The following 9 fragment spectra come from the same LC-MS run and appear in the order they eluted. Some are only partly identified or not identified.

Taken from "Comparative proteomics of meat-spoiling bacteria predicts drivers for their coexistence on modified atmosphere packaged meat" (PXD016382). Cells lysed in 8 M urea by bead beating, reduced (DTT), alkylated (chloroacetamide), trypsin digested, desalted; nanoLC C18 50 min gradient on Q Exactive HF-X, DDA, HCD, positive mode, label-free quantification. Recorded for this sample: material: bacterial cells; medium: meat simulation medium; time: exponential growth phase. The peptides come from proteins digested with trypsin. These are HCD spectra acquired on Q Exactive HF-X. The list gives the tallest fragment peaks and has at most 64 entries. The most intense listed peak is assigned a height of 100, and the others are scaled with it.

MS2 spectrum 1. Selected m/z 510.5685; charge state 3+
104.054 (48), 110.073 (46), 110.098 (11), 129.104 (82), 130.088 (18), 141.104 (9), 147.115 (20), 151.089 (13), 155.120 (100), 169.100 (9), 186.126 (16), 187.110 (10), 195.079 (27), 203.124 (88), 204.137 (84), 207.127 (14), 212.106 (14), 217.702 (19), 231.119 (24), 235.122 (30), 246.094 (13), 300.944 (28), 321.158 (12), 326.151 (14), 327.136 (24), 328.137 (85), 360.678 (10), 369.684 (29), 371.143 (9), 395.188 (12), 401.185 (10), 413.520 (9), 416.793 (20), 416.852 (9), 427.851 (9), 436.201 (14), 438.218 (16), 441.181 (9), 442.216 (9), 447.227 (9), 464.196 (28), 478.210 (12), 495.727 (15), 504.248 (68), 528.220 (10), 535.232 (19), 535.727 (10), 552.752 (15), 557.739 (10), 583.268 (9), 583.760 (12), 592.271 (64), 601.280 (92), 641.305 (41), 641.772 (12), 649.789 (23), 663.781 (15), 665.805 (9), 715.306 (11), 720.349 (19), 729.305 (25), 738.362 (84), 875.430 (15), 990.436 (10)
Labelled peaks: none
Best candidate: no confident match

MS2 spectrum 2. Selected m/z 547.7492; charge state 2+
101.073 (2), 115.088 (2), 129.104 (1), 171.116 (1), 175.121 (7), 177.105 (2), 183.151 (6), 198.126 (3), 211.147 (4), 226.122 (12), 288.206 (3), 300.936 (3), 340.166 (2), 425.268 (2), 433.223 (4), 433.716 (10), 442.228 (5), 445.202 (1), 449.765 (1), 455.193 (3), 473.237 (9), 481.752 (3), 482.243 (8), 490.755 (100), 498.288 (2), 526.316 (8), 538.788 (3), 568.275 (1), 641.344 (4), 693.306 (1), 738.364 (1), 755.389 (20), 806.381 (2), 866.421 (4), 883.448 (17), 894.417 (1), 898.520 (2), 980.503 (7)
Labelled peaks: none
Best candidate: no reliable match

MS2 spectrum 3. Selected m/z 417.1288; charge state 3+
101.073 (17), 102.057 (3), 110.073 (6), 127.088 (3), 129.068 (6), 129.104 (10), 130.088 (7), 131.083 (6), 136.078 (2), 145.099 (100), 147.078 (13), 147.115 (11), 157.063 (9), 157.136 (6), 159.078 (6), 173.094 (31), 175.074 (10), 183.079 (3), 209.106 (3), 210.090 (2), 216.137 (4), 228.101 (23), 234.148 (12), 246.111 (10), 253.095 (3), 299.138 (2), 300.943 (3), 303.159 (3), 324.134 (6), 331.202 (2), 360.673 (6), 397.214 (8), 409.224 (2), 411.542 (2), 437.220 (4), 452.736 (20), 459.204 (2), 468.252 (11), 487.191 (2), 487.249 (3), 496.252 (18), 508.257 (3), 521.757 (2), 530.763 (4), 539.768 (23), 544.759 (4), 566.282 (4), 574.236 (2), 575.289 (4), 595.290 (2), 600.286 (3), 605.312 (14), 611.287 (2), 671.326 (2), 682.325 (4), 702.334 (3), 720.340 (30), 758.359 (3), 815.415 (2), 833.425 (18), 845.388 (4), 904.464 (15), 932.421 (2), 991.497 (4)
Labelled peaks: none
Best candidate: unidentified

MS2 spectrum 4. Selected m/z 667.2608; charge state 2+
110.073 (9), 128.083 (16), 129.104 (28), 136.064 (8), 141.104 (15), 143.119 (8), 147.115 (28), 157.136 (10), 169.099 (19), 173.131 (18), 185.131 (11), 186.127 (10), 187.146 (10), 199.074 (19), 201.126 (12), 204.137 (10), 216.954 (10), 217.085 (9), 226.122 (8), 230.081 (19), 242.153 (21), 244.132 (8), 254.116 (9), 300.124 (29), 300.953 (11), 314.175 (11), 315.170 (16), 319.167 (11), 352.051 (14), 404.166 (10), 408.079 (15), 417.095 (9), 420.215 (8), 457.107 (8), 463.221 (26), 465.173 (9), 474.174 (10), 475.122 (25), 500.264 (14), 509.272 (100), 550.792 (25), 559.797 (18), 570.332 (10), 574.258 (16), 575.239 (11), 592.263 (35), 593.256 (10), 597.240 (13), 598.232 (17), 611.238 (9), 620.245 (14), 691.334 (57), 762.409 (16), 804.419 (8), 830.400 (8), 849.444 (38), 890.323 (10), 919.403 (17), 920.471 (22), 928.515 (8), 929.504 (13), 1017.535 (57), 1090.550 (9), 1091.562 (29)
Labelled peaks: none
Best candidate: unassigned

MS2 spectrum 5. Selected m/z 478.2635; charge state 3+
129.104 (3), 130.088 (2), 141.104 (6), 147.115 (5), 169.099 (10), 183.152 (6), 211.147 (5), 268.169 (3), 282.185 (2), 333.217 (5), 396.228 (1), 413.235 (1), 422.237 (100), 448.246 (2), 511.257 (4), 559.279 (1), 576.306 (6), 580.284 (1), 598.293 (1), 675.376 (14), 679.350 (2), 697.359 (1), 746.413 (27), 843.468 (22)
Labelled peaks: none
Best candidate: no peptide assigned

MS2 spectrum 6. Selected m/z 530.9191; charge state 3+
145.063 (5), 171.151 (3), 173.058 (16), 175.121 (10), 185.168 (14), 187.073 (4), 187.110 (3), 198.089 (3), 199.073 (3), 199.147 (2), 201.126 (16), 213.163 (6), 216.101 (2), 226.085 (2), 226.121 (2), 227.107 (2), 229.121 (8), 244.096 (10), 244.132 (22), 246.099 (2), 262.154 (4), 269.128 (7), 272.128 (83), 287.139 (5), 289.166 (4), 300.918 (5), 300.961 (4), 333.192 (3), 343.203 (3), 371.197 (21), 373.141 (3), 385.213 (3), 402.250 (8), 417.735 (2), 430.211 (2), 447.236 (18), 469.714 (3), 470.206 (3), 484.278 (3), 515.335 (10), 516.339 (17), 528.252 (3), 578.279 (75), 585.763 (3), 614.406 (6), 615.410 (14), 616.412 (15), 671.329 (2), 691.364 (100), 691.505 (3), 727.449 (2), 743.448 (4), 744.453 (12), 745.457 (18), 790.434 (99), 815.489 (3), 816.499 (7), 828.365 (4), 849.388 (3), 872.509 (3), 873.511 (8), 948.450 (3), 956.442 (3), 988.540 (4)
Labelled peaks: none
Best candidate: unassigned

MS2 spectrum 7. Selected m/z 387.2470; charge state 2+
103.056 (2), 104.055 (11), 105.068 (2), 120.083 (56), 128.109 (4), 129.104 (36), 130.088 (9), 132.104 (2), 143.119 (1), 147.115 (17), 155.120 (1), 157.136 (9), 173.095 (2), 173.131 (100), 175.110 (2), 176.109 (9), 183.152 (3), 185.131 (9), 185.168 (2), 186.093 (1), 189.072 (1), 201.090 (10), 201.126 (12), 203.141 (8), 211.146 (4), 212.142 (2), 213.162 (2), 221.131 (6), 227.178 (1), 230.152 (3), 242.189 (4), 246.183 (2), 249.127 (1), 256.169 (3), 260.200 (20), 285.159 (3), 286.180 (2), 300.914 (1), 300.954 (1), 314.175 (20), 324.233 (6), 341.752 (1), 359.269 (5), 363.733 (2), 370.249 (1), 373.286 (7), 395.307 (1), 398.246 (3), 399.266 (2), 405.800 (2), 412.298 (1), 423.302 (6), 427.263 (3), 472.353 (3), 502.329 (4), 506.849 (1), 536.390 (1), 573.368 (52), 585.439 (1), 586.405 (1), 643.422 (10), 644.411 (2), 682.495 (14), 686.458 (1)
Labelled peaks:
| m/z | ion |
|---|---|
| 147.115 | y1 |
| 260.200 | y2 |
| 373.286 | y3 |
| 502.329 | y4 |
| 573.368 | y5 |
| 686.458 | y6 |
| 201.126 | b2 |
| 129.104 | y1-H2O |
| 130.088 | y1-NH3 |
| 242.189 | y2-H2O |
| 173.131 | a2 |
| 157.136 | internal-IA-CO |
| 173.095 | internal-AE-CO |
| 185.131 | internal-IA |
| 201.090 | internal-AE |
| 227.178 | internal-IL |
| 314.175 | internal-IAE |
| 427.263 | internal-IAEI |
Best candidate: SIAEILK
P(correct): 0.95
Alternative assignments: nothing close
Apparently also in the isolation window: FTTKPIIVLK, charge 3, m/z 387.26; its peaks: b2 249.127, y3 359.269, y4 472.353, y5 585.439, y6 682.495

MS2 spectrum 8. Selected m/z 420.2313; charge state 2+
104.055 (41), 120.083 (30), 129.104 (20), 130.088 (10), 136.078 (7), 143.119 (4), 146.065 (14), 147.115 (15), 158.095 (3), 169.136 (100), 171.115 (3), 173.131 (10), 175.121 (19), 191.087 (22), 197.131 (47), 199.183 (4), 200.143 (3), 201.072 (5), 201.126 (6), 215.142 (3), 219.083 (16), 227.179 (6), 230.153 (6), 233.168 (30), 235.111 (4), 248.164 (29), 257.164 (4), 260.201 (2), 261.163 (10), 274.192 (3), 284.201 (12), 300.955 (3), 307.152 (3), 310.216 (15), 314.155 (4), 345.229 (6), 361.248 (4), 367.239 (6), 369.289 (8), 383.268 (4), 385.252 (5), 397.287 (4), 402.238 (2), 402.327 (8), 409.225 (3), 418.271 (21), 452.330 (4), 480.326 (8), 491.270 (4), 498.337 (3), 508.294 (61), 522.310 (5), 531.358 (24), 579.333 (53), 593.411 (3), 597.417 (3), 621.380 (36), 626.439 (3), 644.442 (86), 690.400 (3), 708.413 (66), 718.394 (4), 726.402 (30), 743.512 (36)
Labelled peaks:
| m/z | ion |
|---|---|
| 175.121 | y1 |
| 274.192 | y2 |
| 508.294 | y4 |
| 621.380 | y5 |
| 708.413 | y6 |
| 219.083 | b2 |
| 158.095 | y1-NH3 |
| 257.164 | y2-NH3 |
| 491.270 | y4-NH3 |
| 690.400 | y6-H2O |
| 201.072 | b2-H2O |
| 314.155 | b3-H2O |
| 191.087 | a2 |
| 104.055 | imm. M |
| 120.083 | imm. F |
Best candidate: MSISFVR
P(correct): 0.85
Alternative assignments: another sequence or form (0.15)

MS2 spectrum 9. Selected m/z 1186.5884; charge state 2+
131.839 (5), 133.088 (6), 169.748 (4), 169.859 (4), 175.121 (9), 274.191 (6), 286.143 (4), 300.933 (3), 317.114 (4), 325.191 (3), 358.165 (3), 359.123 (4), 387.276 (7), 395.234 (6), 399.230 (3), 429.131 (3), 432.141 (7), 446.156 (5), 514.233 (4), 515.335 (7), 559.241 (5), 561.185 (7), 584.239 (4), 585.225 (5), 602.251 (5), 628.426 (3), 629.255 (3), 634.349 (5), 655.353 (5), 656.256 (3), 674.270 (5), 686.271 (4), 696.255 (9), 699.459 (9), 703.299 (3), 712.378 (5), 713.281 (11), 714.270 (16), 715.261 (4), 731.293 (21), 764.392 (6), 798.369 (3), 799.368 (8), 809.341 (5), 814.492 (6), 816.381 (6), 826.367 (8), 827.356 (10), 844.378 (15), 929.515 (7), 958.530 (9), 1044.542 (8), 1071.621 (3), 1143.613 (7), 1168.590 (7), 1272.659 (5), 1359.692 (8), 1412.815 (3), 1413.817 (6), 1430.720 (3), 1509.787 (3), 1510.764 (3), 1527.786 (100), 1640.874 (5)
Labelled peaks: none
Best candidate: no reliable match